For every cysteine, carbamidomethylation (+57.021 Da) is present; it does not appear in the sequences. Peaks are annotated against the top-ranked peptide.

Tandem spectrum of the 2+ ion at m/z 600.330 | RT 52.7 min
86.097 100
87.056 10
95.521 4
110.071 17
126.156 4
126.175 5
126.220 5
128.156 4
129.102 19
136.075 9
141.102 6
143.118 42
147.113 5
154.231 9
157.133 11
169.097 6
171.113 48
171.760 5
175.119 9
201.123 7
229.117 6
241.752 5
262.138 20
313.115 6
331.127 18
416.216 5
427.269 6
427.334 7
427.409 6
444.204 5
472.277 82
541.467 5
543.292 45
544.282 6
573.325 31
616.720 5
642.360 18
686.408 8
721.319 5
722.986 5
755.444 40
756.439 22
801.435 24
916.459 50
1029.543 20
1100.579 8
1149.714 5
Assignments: L/I immonium = 86.097; y1-H2O+ = 129.102; a2+ = 143.118; y1+ = 147.113; b2+ = 171.113; internal ID-CO = 201.123; internal ID = 229.117; y2+ = 262.138; y4+ = 472.277; y5+ = 573.325; y6+ = 686.408; y7+ = 801.435; y8+ = 916.459; y9+ = 1029.543; y10+ = 1100.579
Best candidate: VAIDDITPIDK
Match confidence: 99%
PTMs: none | Monoisotopic mass: 1198.6445 Da | Explained intensity: 60% | Backbone bonds with an ion: 9 of 10 | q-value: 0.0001 | Order not shown by the fragments: P8-I9

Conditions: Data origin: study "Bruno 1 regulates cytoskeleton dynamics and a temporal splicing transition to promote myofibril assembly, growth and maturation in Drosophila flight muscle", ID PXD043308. The specimen is from Drosophila melanogaster. Experimental condition: material: flight muscle. The peptides come from proteins digested with trypsin. Instrument used: Q Exactive HF. Fragmentation used: HCD.